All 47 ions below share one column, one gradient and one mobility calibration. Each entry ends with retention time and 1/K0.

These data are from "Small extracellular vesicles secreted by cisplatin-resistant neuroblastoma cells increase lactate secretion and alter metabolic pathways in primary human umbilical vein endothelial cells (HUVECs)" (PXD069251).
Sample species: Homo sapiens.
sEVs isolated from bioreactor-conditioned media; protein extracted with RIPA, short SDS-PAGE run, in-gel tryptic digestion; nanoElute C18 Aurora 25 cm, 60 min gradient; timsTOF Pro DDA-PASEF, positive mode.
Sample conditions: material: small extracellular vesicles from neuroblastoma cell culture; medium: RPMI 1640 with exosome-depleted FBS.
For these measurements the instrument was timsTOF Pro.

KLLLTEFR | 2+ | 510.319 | 27.2 min | 0.866
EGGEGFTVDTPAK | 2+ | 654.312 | 20.9 min | 0.937
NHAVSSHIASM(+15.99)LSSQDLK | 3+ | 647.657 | 18.0 min | 0.917
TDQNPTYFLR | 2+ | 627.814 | 28.7 min | 0.911
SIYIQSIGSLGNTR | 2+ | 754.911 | 35.1 min | 1.013
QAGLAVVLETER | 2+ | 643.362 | 33.0 min | 0.949
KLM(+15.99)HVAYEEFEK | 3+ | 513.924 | 16.5 min | 0.793
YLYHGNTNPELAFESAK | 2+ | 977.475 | 28.4 min | 1.146
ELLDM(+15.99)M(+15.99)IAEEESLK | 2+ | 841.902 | 34.5 min | 1.053
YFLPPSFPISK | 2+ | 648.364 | 43.2 min | 0.922
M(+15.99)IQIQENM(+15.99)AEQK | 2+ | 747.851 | 14.8 min | 0.975
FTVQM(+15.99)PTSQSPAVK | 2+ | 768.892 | 21.2 min | 1.005
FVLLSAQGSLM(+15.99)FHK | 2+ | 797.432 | 36.7 min | 1.106
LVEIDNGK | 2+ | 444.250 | 14.3 min | 0.767
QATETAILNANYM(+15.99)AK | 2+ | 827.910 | 25.2 min | 1.040
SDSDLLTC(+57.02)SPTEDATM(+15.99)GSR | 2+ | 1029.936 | 25.8 min | 1.144
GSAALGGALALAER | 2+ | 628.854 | 33.4 min | 1.000
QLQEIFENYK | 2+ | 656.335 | 32.1 min | 0.928
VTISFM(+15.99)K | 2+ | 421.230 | 21.6 min | 0.757
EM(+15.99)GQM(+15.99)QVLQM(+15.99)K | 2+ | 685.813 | 11.6 min | 0.968
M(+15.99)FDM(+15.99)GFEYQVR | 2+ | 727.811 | 29.2 min | 0.972
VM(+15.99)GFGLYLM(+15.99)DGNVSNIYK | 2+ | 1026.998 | 43.6 min | 1.174
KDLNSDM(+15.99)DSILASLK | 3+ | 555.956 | 31.6 min | 0.823
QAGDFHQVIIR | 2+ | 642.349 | 21.1 min | 0.941
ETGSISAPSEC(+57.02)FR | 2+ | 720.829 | 22.6 min | 0.937
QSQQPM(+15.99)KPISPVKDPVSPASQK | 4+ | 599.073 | 15.7 min | 0.887
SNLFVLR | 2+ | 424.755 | 31.6 min | 0.776
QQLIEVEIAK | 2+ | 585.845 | 30.8 min | 0.930
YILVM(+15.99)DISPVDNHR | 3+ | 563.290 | 31.3 min | 0.802
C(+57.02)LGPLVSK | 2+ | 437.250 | 19.9 min | 0.787
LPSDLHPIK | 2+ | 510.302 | 17.8 min | 0.863
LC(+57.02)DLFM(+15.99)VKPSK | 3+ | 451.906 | 26.3 min | 0.777
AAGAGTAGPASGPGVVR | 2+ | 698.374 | 14.7 min | 0.955
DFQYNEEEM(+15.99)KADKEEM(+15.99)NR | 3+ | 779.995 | 15.0 min | 0.962
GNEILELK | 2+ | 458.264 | 26.0 min | 0.817
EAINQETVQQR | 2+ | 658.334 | 12.6 min | 0.923
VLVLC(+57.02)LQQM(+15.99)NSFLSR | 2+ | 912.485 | 43.3 min | 1.115
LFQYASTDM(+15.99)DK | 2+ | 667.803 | 20.7 min | 0.982
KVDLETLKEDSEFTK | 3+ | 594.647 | 26.9 min | 0.865
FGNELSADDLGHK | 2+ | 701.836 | 20.9 min | 0.993
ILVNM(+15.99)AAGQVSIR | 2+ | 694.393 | 27.1 min | 0.970
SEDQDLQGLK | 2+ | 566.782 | 16.8 min | 0.876
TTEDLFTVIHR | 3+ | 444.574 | 32.5 min | 0.759
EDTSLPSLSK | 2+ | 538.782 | 22.1 min | 0.841
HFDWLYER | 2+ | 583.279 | 30.2 min | 0.897
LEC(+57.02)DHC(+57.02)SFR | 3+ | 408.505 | 10.9 min | 0.738
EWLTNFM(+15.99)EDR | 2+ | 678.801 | 33.9 min | 0.948